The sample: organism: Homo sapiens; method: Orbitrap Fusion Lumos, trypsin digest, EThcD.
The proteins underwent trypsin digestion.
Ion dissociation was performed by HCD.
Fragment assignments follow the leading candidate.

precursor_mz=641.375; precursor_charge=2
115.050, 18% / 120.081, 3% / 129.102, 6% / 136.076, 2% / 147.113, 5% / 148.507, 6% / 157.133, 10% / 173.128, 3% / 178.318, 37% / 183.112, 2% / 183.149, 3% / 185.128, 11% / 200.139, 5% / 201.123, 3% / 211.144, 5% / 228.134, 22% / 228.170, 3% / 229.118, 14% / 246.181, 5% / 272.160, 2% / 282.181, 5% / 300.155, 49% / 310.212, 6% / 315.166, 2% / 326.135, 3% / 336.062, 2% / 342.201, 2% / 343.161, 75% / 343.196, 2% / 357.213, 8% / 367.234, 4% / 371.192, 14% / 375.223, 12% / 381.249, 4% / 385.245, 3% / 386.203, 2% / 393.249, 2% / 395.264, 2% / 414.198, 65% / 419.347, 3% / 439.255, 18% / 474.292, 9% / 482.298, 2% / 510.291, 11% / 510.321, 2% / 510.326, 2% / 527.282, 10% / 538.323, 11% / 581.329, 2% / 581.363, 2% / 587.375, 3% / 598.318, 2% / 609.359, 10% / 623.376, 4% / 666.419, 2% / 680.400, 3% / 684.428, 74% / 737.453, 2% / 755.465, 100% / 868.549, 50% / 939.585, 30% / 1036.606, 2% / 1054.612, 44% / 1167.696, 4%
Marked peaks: 115.050 -> b1 | 129.102 -> y1-18 | 147.113 -> y1 | 157.133 -> int AI-28 | 183.149 -> int PL-28 | 185.128 -> int AI | 200.139 -> a2 | 201.123 -> int LD-28 | 211.144 -> int PL | 228.134 -> b2 | 228.170 -> y2-18 | 229.118 -> int LD | 246.181 -> y2 | 282.181 -> int IAP | 300.155 -> int LDA | 310.212 -> int PLV | 315.166 -> a3 | 342.201 -> int LVE | 343.161 -> b3 | 357.213 -> y3-18 | 371.192 -> int DAIA | 375.223 -> y3 | 381.249 -> int APLV | 386.203 -> a4 | 395.264 -> int IAPL | 414.198 -> b4 | 439.255 -> int PLVE | 474.292 -> y4 | 527.282 -> b5 | 538.323 -> int PLVEV | 587.375 -> y5 | 598.318 -> b6 | 666.419 -> y6-18 | 684.428 -> y6 | 737.453 -> y7-18 | 755.465 -> y7 | 868.549 -> y8 | 939.585 -> y9 | 1036.606 -> y10-18 | 1054.612 -> y10 | 1167.696 -> y11
Proposed peptides:
1) [Carbamyl]-ALDAIAPLVEVK [90%]
Formula: C58H100N14O18; Matched intensity: 86%; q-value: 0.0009; Observed mass: 1280.735 Da; Order taken from the database: none